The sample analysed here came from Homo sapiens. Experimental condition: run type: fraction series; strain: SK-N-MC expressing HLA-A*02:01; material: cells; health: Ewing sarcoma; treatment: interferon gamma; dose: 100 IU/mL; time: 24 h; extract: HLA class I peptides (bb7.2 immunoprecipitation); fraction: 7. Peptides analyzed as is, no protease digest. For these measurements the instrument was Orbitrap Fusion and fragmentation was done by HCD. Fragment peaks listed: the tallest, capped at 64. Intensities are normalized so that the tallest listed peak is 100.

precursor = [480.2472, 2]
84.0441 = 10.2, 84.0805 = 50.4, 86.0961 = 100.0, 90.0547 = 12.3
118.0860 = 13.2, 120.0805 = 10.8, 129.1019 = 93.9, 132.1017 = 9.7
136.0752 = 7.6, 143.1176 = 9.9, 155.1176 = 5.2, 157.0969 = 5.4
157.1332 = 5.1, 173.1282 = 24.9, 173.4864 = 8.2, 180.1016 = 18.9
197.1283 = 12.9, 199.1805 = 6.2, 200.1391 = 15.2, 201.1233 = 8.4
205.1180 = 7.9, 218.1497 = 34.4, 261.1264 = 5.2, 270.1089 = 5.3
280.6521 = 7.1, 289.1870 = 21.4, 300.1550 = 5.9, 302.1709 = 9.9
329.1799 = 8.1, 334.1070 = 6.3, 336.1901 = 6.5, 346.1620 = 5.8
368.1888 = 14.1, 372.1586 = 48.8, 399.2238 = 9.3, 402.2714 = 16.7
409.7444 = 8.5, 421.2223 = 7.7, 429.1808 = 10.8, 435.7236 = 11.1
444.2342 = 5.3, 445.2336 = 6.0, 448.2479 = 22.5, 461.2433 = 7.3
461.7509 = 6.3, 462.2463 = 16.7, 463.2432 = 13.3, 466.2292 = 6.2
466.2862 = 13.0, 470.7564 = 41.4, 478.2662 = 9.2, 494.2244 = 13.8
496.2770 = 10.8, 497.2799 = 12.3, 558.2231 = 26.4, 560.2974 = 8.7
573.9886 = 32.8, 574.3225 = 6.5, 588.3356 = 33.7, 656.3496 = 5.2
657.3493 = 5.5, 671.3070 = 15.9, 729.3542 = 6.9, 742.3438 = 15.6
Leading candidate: (pyro)-QLM(ox)GEIAKA (0.99)
Mods: cyclisation to pyroglutamate on the N-terminus and oxidation on M3 | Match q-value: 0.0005 | Observed mass: 958.480 Da
What each peak is: 90.0547 is y1; 218.1497 is y2; 289.1870 is y3; 402.2714 is y4; 588.3356 is y6; 368.1888 is y7(2+); 372.1586 is b3; 429.1808 is b4; 558.2231 is b5; 671.3070 is b6; 742.3438 is b7; 435.7236 is b8(2+); 200.1391 is y2-H2O; 201.1233 is y2-NH3; 336.1901 is y7-CH4SO(2+); 494.2244 is b5-CH4SO; 84.0441 is a1; 197.1283 is a2; 448.2479 is prec-CH4SO(2+); 300.1550 is internal GEI; 334.1070 is internal M(ox)GE; 84.0805 is imm(K-NH3); 86.0961 is imm(L/I)
Apparently also in the isolation window: IM(ox)TVPPPSV, charge 2, m/z 478.76; its peaks: 118.0860 is y1; 205.1180 is y2; 261.1264 is b2; 302.1709 is y3; 399.2238 is y4; 461.2433 is b4; 496.2770 is y5